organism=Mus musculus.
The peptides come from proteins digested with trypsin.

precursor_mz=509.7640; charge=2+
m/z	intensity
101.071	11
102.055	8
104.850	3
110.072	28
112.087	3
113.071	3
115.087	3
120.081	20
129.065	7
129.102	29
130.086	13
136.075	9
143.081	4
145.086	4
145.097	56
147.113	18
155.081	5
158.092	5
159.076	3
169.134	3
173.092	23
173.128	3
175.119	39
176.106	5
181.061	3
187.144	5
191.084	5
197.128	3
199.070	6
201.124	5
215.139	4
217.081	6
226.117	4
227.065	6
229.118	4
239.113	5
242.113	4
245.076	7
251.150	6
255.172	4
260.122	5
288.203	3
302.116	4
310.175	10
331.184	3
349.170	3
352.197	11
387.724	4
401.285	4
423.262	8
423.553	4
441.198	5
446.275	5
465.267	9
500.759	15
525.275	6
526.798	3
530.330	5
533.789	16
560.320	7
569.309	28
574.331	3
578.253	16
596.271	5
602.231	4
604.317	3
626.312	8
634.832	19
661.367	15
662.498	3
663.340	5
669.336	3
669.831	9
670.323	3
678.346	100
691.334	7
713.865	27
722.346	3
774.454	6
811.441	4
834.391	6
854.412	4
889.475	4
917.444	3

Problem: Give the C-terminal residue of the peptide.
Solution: Lysine (K)

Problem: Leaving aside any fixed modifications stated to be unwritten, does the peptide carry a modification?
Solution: No modification to report.

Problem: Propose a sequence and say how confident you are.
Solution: EDITHIYK
Assignment confidence: high

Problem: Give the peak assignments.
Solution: 102.06 (a1+); 110.07 (immonium H); 129.10 (y1-H2O+); 130.09 (y1-NH3+); 136.08 (immonium Y); 147.11 (y1+); 217.08 (a2+); 227.07 (b2-H2O+); 245.08 (b2+); 310.18 (y2+); 331.18 (y5++); 352.20 (int. ITH); 387.72 (y6++); 423.26 (y3+); 441.20 (b4-H2O+); 500.76 (parent-H2O++); 560.32 (y4+); 578.25 (b5-H2O+); 596.27 (b5+); 661.37 (y5+); 691.33 (b6-H2O+); 774.45 (y6+); 854.41 (b7-H2O+); 889.48 (y7+)

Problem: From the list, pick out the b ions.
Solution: b2 and b5.